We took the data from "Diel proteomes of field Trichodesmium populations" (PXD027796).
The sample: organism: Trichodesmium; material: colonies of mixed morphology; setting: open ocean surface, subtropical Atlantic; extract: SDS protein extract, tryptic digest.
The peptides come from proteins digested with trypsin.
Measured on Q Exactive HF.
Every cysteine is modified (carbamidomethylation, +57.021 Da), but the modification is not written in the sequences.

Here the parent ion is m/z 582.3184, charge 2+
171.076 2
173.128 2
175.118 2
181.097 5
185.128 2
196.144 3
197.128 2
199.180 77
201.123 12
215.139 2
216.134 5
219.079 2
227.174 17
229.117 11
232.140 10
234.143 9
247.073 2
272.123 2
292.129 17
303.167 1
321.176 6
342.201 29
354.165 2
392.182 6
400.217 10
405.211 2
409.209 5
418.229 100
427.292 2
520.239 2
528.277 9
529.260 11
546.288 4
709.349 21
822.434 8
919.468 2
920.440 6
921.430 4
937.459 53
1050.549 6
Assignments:
| m/z | ion |
|---|---|
| 234.143 | y2+ +SK |
| 321.176 | y3+ +S |
| 418.229 | y4+ +P |
| 546.288 | y5+ +Q |
| 709.349 | y6+ +Y |
| 822.434 | y7+ +I |
| 937.459 | y8+ +D |
| 1050.549 | y9+ +I |
| 227.174 | b2+ +II |
| 342.201 | b3+ +D |
| 216.134 | y2-H2O+ |
| 303.167 | y3-H2O+ |
| 400.217 | y4-H2O+ |
| 528.277 | y5-H2O+ |
| 529.260 | y5-NH3+ |
| 920.440 | y8-NH3+ |
| 199.180 | a2+ |
| 201.123 | internal ID-CO |
| 229.117 | internal ID |
| 272.123 | internal PSS |
| 292.129 | internal YQ |
| 392.182 | internal DIY |
| 405.211 | internal IYQ |
| 520.239 | internal DIYQ |
ID: IIDIYQPSSK
Assignment confidence: 99%
Chemical formula: C53H86N12O17; Calculated mass: 1162.6234 Da; Matched intensity: 90%; Precursor neutral mass: 1162.622 Da; Residues whose order the peaks leave open: S9-K10